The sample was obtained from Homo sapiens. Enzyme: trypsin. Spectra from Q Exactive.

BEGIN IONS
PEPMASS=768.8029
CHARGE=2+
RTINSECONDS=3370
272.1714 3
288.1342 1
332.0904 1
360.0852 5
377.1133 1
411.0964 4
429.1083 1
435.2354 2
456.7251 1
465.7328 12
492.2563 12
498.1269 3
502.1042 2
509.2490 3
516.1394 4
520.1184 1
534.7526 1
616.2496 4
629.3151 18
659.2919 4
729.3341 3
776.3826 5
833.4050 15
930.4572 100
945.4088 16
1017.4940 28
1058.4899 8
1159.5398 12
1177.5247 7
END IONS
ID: C[Pyro-carbamidomethyl]DTC[Carbamidomethyl]SPGFHGYPR
ID confidence: medium
Could also be: n/a
Precursor neutral mass: 1535.591 Da
Peaks accounted for:
272.1714  y2
332.0904  a3
360.0852  b3
377.1133  DTC[Carbamidomethyl] internal
435.2354  y3
465.7328  y8^2+
492.2563  y4
502.1042  b4-H2O
509.2490  y9^2+
520.1184  b4
629.3151  y5
659.2919  PGFHGY internal
776.3826  y6
833.4050  y7
930.4572  y8
1017.4940  y9
1177.5247  y10